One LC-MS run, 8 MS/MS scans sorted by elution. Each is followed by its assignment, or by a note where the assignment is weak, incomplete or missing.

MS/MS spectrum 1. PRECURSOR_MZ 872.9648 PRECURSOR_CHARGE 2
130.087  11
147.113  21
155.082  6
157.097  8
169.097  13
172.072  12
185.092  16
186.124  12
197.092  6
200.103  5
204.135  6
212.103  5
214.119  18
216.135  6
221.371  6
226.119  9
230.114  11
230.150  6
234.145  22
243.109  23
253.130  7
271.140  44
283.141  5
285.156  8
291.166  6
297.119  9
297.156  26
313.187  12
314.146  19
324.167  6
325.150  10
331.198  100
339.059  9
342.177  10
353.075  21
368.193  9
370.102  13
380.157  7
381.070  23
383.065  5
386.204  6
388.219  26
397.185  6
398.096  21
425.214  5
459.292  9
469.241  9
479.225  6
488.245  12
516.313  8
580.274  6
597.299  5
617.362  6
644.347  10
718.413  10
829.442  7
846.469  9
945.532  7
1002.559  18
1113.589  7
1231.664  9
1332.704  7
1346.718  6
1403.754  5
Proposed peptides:
- VNGAATTQGVQTTK(cam)PSK, 70%
Ion assignments: y1-NH3 = 130.09, y1 = 147.11, internal-GV = 157.10, internal-NG = 172.07, internal-PS = 185.09, a2 = 186.12, b2-NH3 = 197.09, internal-GAA = 200.10, internal-TQ-H2O = 212.10, b2 = 214.12, y2-H2O = 216.14, internal-TQ = 230.11, y2 = 234.15, internal-NGA = 243.11, b3-H2O = 253.13, b3 = 271.14, internal-QGV = 285.16, y3-H2O = 313.19, internal-NGAA = 314.15, b4-H2O = 324.17, b4-NH3 = 325.15, y3 = 331.20, b4 = 342.18, internal-TQGV = 386.20, internal-TTK(cam) = 388.22, y4 = 516.31, b7-H2O = 597.30, y5 = 617.36, y6 = 718.41, y7-NH3 = 829.44, y7 = 846.47, y8 = 945.53, y9 = 1002.56, y10-NH3 = 1113.59, y11 = 1231.66, y12 = 1332.70, y13 = 1403.75

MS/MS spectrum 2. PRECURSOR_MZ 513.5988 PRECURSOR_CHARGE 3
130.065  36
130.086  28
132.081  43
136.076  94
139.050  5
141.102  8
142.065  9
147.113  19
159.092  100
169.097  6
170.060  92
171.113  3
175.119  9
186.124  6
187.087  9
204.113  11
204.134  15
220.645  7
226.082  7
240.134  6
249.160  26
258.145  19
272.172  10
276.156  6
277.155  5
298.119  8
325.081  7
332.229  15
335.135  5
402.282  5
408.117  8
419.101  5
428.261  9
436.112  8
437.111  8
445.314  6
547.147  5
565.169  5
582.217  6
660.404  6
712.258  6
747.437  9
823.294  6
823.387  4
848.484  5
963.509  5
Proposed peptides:
- IYGNQDTSSQLK(cam)K, 65%
- IYGNQDTSSQLKK(cam), 5%
Ion assignments, taking the likeliest candidate: y1-NH3 = 130.09, Y immonium = 136.08, y1 = 147.11, a2 = 249.16, b2 = 277.16, y2 = 332.23, internal-YGN = 335.14, y3 = 445.31, y5 = 660.40, y6 = 747.44, y7 = 848.48, y8 = 963.51

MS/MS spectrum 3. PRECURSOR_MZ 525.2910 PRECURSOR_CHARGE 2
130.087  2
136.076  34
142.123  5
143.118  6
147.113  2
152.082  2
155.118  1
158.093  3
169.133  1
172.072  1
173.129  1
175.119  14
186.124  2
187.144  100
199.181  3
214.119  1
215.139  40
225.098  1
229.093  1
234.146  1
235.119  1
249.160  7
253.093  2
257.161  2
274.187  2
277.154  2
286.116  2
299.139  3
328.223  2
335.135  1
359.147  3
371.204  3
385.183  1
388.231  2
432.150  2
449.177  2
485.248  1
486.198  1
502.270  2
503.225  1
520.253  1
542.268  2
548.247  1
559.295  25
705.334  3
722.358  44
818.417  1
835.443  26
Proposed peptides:
- TLIHDVN(-nh3)VR, 45%
Ion assignments: y1-NH3 = 158.09, y1 = 175.12, a2 = 187.14, b2 = 215.14, internal-HD-CO = 225.10, internal-HD = 253.09, y2-NH3 = 257.16, y2 = 274.19, b3 = 328.22, y3 = 371.20, internal-HDVN(-nh3) = 449.18, y6-NH3 = 705.33, y6 = 722.36, y7-NH3 = 818.42, y7 = 835.44

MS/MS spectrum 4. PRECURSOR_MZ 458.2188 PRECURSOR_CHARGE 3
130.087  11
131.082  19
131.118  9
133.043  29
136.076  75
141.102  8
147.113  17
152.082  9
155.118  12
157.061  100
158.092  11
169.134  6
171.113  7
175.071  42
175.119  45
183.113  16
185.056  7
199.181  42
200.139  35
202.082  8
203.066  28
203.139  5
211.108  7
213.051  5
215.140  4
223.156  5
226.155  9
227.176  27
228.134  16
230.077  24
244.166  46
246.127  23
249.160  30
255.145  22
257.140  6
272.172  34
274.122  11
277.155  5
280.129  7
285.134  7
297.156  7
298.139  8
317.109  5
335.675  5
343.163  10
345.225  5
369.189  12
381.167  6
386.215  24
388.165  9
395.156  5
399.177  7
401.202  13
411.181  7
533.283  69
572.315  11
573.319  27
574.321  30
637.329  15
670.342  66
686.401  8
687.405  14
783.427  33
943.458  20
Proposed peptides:
- SDNLC(cam)LHFNPR, 99%
Ion assignments: C(cam) immonium = 133.04, y1-NH3 = 158.09, a2 = 175.07, y1 = 175.12, b2-H2O = 185.06, b2 = 203.07, y2-NH3 = 255.15, y2 = 272.17, b3 = 317.11, y5²⁺ = 335.68, internal-DNL = 343.16, y3-NH3 = 369.19, y3 = 386.22, internal-NLC(cam) = 388.17, internal-HFN = 399.18, internal-C(cam)LH = 411.18, y4 = 533.28, y5 = 670.34, y6 = 783.43, y7 = 943.46

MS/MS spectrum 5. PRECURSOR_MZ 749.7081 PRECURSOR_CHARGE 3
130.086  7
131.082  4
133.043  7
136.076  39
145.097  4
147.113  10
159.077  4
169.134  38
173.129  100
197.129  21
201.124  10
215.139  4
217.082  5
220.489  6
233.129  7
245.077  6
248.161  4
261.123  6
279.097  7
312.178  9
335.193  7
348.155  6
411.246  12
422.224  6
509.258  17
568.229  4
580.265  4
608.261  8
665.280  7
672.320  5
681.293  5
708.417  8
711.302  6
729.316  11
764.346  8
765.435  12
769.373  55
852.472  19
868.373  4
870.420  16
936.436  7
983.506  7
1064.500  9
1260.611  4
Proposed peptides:
- SIPVC(cam)GGHGVTAQLTPYSSSTK, 90%
Ion assignments: y1-NH3 = 130.09, C(cam) immonium = 133.04, Y immonium = 136.08, y1 = 147.11, internal-PV-CO = 169.13, a2 = 173.13, internal-PV = 197.13, b2 = 201.12, internal-LT = 215.14, internal-PY-CO = 233.13, y2 = 248.16, internal-PY = 261.12, y3 = 335.19, internal-PYS = 348.16, y4 = 422.22, y5 = 509.26, internal-PVC(cam)GGH = 608.26, y6 = 672.32, y7 = 769.37, y8 = 870.42, y9 = 983.51

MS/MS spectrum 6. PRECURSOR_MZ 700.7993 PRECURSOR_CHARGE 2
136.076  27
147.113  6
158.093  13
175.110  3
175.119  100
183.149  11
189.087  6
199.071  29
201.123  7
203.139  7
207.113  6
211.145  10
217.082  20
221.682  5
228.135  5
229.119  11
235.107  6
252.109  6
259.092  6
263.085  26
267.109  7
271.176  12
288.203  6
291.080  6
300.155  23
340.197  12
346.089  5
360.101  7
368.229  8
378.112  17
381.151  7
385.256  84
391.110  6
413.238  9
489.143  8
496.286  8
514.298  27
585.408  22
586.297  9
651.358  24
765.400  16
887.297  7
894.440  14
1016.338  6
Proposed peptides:
- C(pyrocam)FSEENHEPLR, 75%
Ion assignments: y1-NH3 = 158.09, y1 = 175.12, internal-PL-CO = 183.15, internal-SE-CO = 189.09, internal-SE-H2O = 199.07, internal-FS-CO = 207.11, internal-PL = 211.15, internal-SE = 217.08, internal-FS = 235.11, internal-NH = 252.11, internal-EE = 259.09, a2 = 263.09, internal-HE = 267.11, y2-NH3 = 271.18, y2 = 288.20, b2 = 291.08, b3-H2O = 360.10, y3-NH3 = 368.23, b3 = 378.11, internal-ENH = 381.15, y3 = 385.26, b4-H2O = 489.14, y4-H2O = 496.29, y4 = 514.30, y5 = 651.36, y6 = 765.40, b7 = 887.30, y7 = 894.44, b8 = 1016.34

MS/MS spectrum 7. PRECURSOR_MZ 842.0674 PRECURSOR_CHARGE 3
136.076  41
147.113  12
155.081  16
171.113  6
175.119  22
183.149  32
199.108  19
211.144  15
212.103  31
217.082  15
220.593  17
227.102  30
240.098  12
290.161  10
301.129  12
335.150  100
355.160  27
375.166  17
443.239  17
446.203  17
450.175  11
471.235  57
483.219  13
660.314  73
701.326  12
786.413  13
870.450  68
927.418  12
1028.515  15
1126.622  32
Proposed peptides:
- GPTPNYAPEPEQQSGTPLPIDC(cam)R, 90%
Ion assignments: Y immonium = 136.08, b2 = 155.08, internal-PT-CO = 171.11, y1 = 175.12, internal-PL-CO = 183.15, internal-PT = 199.11, internal-PL = 211.14, internal-PN = 212.10, internal-PE = 227.10, y2 = 335.15, internal-PEQ = 355.16, internal-PNY = 375.17, internal-PNYA = 446.20, y3 = 450.18, internal-PEQQ = 483.22, y5 = 660.31, b7 = 701.33, y7 = 870.45, b9 = 927.42, y9 = 1028.52

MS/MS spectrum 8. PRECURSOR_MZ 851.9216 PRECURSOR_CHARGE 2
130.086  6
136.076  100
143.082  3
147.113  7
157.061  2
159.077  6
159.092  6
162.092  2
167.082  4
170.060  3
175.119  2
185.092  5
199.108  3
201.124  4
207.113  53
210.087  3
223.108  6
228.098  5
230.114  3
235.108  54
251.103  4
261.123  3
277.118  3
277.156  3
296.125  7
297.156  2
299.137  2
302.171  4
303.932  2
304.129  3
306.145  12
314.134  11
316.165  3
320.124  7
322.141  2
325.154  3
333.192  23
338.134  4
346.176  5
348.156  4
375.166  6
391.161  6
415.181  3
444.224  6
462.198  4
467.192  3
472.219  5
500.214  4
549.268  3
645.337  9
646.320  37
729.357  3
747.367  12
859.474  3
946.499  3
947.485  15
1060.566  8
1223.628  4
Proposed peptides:
- YAASSYLSLTPSQ(deam)WK, 95%
Ion assignments: y1-NH3 = 130.09, Y immonium = 136.08, internal-AA = 143.08, y1 = 147.11, internal-AS = 159.08, W immonium = 159.09, internal-PS-H2O = 167.08, internal-PS = 185.09, internal-TP = 199.11, internal-LS = 201.12, a2 = 207.11, internal-SY-CO = 223.11, internal-AAS = 230.11, b2 = 235.11, internal-SY = 251.10, internal-YL = 277.16, internal-PSQ(deam)-H2O = 296.13, internal-SLT = 302.17, b3 = 306.15, internal-PSQ(deam) = 314.13, y2-NH3 = 316.17, internal-SSY-H2O = 320.12, y2 = 333.19, internal-SSY = 338.13, b4-H2O = 375.17, internal-TPSQ(deam) = 415.18, y3-H2O = 444.22, b5-H2O = 462.20, internal-PSQ(deam)W = 500.21, y4 = 549.27, y5 = 646.32, y6-H2O = 729.36, y6 = 747.37, y8 = 947.49, y9 = 1060.57, y10 = 1223.63

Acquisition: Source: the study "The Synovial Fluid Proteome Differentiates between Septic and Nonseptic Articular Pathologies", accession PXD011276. This one is from Equus caballus. Experimental condition: material: synovial fluid; health: healthy; collection: post mortem, abattoir; extract: ProteoMiner low-abundance protein enrichment, on-bead tryptic digest. The proteins were cleaved with trypsin. Mass spectrometer: Q Exactive.